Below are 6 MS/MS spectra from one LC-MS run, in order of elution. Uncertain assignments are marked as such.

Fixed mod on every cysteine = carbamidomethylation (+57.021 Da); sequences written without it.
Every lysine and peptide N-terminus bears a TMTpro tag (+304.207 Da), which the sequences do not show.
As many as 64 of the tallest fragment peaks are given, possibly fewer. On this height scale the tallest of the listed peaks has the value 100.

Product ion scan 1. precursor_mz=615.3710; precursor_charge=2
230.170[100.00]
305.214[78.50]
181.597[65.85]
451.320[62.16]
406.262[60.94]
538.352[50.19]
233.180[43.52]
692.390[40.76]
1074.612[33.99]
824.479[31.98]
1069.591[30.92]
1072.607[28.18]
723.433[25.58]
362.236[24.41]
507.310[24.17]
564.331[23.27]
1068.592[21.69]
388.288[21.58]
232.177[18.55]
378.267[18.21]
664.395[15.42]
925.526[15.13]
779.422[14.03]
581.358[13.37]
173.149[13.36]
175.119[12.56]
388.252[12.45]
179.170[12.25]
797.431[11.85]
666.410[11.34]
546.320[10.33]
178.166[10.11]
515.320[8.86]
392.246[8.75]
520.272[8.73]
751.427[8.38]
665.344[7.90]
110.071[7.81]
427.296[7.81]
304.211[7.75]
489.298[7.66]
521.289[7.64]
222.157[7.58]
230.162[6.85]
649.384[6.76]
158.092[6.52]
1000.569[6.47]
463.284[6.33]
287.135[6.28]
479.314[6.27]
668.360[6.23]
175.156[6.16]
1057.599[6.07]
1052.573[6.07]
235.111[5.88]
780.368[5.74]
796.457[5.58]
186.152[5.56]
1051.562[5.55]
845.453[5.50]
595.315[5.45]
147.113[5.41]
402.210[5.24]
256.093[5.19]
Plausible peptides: not identified

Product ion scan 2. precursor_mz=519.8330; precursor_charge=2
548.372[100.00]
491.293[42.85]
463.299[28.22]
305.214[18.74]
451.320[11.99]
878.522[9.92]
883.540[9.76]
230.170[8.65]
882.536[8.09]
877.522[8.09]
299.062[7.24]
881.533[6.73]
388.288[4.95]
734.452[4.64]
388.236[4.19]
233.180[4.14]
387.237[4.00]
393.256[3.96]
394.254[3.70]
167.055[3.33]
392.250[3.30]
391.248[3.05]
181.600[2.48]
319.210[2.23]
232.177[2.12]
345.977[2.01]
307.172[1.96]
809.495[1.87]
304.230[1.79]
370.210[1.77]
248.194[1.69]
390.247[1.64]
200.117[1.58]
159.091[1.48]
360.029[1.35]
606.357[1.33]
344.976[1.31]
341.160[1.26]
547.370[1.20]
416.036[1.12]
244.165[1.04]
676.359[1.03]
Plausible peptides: no peptide assigned

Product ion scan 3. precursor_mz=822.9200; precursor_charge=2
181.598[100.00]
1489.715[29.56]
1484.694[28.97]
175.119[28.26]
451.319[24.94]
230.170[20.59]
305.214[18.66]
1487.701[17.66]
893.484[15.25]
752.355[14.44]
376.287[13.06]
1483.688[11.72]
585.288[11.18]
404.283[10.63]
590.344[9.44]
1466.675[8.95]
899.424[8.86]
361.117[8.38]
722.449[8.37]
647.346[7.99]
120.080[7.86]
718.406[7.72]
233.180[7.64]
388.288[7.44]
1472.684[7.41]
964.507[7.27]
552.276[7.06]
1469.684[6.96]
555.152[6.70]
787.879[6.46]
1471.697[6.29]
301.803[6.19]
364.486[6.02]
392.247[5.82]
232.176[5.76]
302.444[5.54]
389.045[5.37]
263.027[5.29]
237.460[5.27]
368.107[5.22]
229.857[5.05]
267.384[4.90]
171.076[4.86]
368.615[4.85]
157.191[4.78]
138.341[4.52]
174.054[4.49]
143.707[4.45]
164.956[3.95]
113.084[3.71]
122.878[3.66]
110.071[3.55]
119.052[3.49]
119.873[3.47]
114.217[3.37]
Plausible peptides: {"SCAEFVSGSQLR": "strong, 85%"}
Formula: C63[13C]7H114N18[15N]2O23S; Theoretical neutral mass: 1643.8262 Da; Bond coverage: 6 of 11
Peak assignments:
175.119,y1
647.346,y6
893.484,y8
392.247,b1
552.276,b2
752.355,b4
899.424,b5
120.080,imm(F)
305.214,cleaved tag

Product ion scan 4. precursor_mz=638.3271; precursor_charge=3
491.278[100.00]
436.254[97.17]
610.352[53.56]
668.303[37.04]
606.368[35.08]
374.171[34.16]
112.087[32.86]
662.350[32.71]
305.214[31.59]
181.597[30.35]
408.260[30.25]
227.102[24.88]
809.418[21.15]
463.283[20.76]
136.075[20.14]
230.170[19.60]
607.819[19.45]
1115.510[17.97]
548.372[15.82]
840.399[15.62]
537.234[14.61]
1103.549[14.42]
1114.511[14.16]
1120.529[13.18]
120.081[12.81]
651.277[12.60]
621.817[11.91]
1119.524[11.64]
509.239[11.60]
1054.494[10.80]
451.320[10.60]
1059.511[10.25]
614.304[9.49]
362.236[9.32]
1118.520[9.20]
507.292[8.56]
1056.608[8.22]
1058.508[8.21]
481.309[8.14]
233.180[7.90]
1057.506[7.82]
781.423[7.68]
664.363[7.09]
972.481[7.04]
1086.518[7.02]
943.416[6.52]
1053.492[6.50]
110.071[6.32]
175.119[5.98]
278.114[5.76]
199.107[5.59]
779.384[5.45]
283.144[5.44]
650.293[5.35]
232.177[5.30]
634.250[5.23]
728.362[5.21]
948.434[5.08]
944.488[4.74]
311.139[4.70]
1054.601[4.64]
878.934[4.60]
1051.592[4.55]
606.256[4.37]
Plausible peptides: no reliable match

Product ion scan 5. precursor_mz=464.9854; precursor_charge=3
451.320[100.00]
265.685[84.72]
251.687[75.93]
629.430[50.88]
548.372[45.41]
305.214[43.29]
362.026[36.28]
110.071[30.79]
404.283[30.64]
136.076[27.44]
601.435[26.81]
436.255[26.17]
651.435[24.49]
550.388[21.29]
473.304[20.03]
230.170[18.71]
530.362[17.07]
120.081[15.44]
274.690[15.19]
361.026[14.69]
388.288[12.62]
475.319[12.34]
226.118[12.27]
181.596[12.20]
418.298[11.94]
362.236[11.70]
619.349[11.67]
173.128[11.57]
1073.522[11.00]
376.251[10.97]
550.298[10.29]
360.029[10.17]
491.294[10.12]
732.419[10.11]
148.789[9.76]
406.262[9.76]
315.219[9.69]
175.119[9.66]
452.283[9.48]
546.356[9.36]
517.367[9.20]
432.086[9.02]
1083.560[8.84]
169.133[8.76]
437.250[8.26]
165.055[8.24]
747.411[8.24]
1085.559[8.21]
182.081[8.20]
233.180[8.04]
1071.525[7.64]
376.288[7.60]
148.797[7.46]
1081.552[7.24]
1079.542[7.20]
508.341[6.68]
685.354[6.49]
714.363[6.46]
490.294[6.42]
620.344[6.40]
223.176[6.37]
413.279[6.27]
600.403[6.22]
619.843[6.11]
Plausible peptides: unassigned

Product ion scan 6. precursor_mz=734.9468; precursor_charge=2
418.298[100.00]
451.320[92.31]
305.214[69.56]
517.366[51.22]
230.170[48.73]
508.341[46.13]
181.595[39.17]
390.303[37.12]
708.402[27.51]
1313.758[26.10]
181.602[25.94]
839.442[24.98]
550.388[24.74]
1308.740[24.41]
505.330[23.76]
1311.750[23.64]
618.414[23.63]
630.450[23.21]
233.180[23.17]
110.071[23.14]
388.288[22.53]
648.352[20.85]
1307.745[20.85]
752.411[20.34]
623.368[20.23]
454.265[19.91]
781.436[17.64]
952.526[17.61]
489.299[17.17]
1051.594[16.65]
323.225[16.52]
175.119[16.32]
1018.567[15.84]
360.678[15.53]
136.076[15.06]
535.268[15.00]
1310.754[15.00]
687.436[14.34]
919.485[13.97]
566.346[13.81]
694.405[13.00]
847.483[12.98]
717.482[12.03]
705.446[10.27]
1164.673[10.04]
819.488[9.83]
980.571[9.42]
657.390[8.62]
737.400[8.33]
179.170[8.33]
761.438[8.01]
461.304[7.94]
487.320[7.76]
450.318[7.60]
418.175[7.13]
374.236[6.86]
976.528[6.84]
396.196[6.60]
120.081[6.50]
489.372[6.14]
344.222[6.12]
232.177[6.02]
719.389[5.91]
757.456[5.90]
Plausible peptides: {"IVIMPCK": "weak, 60%"}
Peak assignments:
451.320,y1
708.402,y3
839.442,y4
952.526,y5
1051.594,y6
418.298,b1
517.366,b2
630.450,b3
1018.567,b6
390.303,a1
489.372,a2
305.214,cleaved tag

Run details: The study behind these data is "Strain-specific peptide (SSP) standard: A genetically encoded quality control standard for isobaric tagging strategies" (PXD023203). The sample comes from Mus musculus. A TMTpro 16-plex reference sample built from liver proteomes of eight genetically divergent mouse strains serves as a standard to measure reporter-ion interference, using peptides carrying strain-specific missense variants. The same mixed standard was injected in triplicate with three acquisition methods (high-resolution MS2, SPS-MS3, real-time-search MS3), each with and without FAIMS ion mobility. Sample conditions: material: liver; mixed channels: liver from 8 mouse strains (129S1/SvImJ, A/J, C57BL/6J, CAST/EiJ, NOD/ShiLtJ, NZO/HlLtJ, PWK/PhJ, WSB/EiJ). Protease for the digest: trypsin. Fragment spectra were generated by HCD and measured on Orbitrap Eclipse.